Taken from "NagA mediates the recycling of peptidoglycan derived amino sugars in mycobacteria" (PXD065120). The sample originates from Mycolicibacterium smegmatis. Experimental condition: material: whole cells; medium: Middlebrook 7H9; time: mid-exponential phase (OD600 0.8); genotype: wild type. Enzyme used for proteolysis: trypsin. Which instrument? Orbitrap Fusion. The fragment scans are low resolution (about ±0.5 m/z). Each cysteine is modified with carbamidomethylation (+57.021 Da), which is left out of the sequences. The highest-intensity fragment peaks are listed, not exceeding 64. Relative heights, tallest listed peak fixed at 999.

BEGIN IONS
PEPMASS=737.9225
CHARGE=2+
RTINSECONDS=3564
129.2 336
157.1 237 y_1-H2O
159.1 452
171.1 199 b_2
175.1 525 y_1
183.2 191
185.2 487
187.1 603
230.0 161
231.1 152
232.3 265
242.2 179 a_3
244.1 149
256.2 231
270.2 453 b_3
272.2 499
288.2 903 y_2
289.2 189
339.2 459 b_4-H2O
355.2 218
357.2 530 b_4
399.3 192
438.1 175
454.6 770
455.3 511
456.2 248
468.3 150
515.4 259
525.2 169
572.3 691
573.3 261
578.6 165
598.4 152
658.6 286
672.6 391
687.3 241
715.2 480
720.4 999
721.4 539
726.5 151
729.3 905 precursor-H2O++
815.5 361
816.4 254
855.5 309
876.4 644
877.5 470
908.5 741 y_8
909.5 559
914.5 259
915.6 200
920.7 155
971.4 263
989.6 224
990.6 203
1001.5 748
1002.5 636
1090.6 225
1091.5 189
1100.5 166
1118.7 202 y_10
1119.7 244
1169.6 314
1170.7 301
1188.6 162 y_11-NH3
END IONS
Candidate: LGVSPIPPNTPNIR
Probability: 99%
Other contenders: nothing close
Theoretical neutral mass: 1473.8304 Da
Share of listed intensity explained: 24%
Backbone bonds with an ion: 6 of 13
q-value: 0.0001
Protein: Protein translocase subunit SecA 2 (secA2, A0QYG9)
Position in protein: 396-409
Observed mass: 1473.830 Da